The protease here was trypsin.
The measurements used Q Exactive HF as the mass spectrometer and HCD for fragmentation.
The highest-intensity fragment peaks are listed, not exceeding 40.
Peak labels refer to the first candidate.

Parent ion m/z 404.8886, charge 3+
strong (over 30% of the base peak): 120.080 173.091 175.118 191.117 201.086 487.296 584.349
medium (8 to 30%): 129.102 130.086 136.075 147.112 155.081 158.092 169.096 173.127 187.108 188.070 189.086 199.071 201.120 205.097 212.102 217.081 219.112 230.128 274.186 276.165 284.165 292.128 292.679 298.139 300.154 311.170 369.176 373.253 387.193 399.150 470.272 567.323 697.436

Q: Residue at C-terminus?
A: That is arginine (R).

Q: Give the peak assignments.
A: y1-NH3+ 158.092, int(VS-H2O) 169.096, a2+ 173.091, y1+ 175.118, int(VS) 187.108, int(SE-CO) 189.086, int(SE-H2O) 199.071, b2+ 201.086, int(PN) 212.102, int(SE) 217.081, y2+ 274.186, y5-NH3++ 284.165, y5++ 292.679, b3+ 300.154, int(PNV) 311.170, b4-H2O+ 369.176, y3+ 373.253, y4-NH3+ 470.272, y4+ 487.296, y5-NH3+ 567.323, y5+ 584.349, y6+ 697.436

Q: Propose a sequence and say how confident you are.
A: AEVSELPNVVR, confident, 99%

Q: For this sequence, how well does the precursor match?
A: Theoretical m/z 404.8909; mass error -5.8 ppm.